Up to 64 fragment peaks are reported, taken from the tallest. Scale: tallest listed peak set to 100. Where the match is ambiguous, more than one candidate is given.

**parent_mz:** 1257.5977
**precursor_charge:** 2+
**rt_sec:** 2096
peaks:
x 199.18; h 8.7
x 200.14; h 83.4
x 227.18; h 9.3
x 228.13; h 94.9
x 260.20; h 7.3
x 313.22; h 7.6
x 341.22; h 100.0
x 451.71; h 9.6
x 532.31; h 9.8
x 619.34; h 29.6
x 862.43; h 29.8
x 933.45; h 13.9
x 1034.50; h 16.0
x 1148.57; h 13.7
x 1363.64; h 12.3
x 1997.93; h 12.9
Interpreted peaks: 199.18 is int IL-CO, 200.14 is a2, 227.18 is int IL, 228.13 is b2, 260.20 is y2, 313.22 is a3, 341.22 is b3, 532.31 is y5, 619.34 is y6, 862.43 is y8, 933.45 is y9, 1034.50 is y10, 1363.64 is y13
Plausible peptides:
- NILITTNM(ox)M(ox)SSQNTANESSNALK (prob. 0.90)
Modified residues: oxidation on M8 and oxidation on M9
Calculated monoisotopic mass: 2513.1738 Da
Share of listed intensity explained: 92%
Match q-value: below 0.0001
Source protein: Transcription initiation factor TFIID subunit 9 (TAF9, Q16594)
Species: Homo sapiens
Neutral mass: 2513.181 Da

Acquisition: The specimen is from Homo sapiens. Recorded for this sample: strain: Flp-In T-REx HEK293; material: cell lysate; genotype: stable expression of EGFP-CALCOCO1; treatment: bait: EGFP-CALCOCO1; extract: GFP immunoprecipitate. Protease: trypsin. The instrument in this experiment was Q Exactive; ions were fragmented by HCD.